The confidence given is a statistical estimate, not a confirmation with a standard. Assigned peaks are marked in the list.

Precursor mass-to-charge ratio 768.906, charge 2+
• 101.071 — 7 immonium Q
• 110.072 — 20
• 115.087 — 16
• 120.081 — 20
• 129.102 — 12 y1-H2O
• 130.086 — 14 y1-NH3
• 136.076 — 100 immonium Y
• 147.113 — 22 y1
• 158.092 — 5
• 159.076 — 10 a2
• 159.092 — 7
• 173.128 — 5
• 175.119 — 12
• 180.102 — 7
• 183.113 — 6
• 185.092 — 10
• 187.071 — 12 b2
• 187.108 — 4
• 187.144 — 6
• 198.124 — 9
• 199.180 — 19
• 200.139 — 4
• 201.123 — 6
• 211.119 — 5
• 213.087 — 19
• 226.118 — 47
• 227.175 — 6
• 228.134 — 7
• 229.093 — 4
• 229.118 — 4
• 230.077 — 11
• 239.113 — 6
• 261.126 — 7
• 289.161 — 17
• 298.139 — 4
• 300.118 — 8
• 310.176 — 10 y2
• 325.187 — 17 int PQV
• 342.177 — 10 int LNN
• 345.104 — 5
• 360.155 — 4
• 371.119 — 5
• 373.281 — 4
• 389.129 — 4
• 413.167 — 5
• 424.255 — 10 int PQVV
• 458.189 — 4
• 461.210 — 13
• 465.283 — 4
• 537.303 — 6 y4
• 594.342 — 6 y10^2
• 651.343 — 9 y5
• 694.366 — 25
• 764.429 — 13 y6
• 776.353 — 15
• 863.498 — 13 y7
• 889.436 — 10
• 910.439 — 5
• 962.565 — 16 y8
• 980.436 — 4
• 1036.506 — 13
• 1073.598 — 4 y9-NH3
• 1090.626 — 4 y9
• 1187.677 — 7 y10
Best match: DAYPQVVLNNLYK
Confidence: 99%
Molecular formula: C71H109N17O21; Bond coverage: 10 of 12; Source protein: DNA gyrase subunit A (gyrA, Q31RN3); Taxon: Synechococcus elongatus; Order taken from the database: D1-A2, N10-L11

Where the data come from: Species of origin: Synechococcus elongatus PCC 7942 = FACHB-805. Conditions of this sample: strain: PCC 7942; material: isolated thylakoid membranes; genotype: wild type; medium: BG11; treatment: growth light (40 µmol photons m-2 s-1); time: 14 days. For digestion, trypsin was used. Spectra from Q Exactive.